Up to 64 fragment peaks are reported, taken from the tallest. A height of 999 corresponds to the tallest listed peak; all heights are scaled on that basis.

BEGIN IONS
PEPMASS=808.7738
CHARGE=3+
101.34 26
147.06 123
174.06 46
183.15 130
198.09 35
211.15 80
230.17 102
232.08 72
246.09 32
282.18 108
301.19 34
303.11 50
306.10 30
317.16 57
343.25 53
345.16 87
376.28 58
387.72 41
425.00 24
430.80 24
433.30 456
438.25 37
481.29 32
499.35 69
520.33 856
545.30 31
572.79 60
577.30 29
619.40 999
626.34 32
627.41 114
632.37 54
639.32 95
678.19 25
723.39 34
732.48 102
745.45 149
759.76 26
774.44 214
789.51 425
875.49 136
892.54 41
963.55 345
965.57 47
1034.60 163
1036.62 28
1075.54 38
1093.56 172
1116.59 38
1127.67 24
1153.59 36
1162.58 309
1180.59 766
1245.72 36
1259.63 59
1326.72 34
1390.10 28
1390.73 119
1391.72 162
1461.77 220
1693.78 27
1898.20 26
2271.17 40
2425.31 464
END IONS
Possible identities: {"[TMT6plex]-IGVGAM[Oxidation]TW[Dioxidation]SPLAC[Propionamide]GIVSGK[TMT6plex]": "90%"}
Formula: C101[13C]8H180N24[15N]2O31S2; Monoisotopic mass: 2423.2958 Da; Mass error: +1.5 ppm; Share of listed intensity explained: 78%; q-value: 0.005; Protein: Voltage-gated potassium channel subunit beta-2 (Kcnab2, P62482); Position in protein: 236-254; Neutral mass: 2423.300 Da
Identified fragments: 183.15 internal PL-CO; 211.15 internal PL; 230.17 cleaved tag; 232.08 internal C[Propionamide]G; 282.18 internal PLA; 303.11 internal AC[Propionamide]G; 343.25 b1; 345.16 internal C[Propionamide]GI; 376.28 y1; 433.30 y2; 499.35 b3; 520.33 y3; 619.40 y4; 626.34 internal PLAC[Propionamide]GI; 627.41 b5; 732.48 y5; 774.44 b6; 789.51 y6; 875.49 b7; 963.55 y7; 1034.60 y8; 1075.54 b8-H2O; 1093.56 b8; 1116.59 b9-CH4SO; 1162.58 b9-H2O; 1180.59 b9; 1259.63 b10-H2O; 1390.73 b11; 1391.72 b11 13C; 1461.77 b12

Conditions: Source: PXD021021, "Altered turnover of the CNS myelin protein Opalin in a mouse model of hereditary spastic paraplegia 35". This sample is of Mus musculus origin. Conditions of this sample: material: brain myelin; mixed conditions: wild type and FA2H knockout at 6, 13 and 17 months. Protease used: trypsin. What were the spectra measured on? LTQ Orbitrap Velos. Multiply charged fragments may be listed at their singly charged m/z, since the data were charge-deconvoluted.